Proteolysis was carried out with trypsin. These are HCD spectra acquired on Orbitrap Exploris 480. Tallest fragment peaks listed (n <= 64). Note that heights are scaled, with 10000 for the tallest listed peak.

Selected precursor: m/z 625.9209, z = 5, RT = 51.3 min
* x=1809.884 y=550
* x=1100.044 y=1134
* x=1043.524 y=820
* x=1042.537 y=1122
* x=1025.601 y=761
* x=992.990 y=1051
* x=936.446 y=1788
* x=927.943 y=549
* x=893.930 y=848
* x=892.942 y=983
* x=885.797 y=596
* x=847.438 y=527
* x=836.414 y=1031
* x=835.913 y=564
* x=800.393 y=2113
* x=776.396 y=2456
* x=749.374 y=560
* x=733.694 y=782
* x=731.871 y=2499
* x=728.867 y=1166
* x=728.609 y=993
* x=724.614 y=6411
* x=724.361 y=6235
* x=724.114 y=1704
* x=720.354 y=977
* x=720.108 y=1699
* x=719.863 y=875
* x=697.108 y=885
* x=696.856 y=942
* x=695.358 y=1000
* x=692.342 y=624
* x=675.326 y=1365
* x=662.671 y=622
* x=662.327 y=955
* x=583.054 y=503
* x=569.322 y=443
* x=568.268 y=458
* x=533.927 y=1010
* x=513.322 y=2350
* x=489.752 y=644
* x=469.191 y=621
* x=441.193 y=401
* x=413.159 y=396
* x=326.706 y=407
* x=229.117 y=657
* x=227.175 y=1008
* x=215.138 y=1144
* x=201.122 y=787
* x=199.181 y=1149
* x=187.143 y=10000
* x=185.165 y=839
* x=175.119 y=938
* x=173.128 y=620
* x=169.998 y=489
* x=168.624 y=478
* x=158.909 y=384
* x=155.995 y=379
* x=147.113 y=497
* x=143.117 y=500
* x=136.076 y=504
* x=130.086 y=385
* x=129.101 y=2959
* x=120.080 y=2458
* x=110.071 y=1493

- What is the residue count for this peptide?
  The peptide has 26 residues.

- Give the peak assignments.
  y1 +R	175.119
y7++	489.752
y10++ +QNE	675.326
y11++ +I	731.871
y12++ +H	800.393
y12+++	533.927
y13++ +A	835.913
y14++ +N	892.942
y15++ +S	936.446
y16++ +L	992.990
y16+++	662.327
y17+++ +V	695.358
y18++ +D	1100.044
y18+++	733.694
y19+++ +K	776.396
b2 +TL	215.138
b9	1042.537
y15-NH3++	927.943
b13-NH3++	719.863
a2	187.143
LS-CO internal	173.128
LS internal	201.122
DL internal	229.117
Imm-H	110.071
Imm-F	120.080
y13++ isotope	836.414

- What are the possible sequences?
  TLQEDLVKDVLSNAHIQNELEREFER, probability 99%

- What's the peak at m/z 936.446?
  For m/z 936.446, the assignment is y15++: the last 15 residues (SNAHIQNELEREFER), charge 2+.